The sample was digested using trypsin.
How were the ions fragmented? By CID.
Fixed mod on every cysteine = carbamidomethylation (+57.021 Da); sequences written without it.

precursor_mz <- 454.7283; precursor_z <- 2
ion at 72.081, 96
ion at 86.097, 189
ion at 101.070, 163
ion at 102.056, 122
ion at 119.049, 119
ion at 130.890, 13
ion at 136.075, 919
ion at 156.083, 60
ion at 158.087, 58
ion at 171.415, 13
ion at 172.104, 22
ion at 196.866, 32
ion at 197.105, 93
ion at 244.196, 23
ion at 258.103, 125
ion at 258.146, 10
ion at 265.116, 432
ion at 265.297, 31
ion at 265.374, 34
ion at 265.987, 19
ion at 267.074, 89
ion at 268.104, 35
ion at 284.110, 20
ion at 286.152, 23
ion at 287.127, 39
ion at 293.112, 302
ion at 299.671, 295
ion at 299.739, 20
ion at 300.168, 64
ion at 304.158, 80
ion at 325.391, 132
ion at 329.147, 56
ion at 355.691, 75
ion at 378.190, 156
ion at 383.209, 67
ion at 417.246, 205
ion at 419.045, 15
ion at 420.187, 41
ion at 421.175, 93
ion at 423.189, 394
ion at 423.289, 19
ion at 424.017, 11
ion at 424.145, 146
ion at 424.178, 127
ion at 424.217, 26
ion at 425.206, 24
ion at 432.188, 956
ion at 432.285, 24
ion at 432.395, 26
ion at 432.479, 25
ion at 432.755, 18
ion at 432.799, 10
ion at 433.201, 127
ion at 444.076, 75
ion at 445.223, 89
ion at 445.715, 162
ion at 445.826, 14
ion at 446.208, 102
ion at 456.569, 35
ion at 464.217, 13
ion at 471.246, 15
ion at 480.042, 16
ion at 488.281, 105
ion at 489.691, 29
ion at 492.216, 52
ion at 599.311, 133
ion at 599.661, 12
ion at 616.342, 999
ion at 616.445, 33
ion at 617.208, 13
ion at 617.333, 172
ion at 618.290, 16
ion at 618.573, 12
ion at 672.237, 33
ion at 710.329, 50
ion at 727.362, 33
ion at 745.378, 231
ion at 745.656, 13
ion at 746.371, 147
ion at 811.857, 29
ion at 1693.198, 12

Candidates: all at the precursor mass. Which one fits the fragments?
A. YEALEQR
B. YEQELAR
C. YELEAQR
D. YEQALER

Option D, YEQALER. Totals of matched b and y ions: 3 for A, 5 for B, 3 for C and 8 for D.

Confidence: near certain
Explained peaks:
86.097: immonium L/I
101.070: immonium Q
102.056: immonium E
136.075: immonium Y
265.116: a2
286.152: y2-H2O
293.112: b2
299.671: y5-H2O 2+
304.158: y2
329.147: int EQA
417.246: y3
421.175: b3
445.715: precursor-H2O 2+
446.208: precursor-NH3 2+
488.281: y4
492.216: b4
599.311: y5-NH3
616.342: y5
727.362: y6-H2O
745.378: y6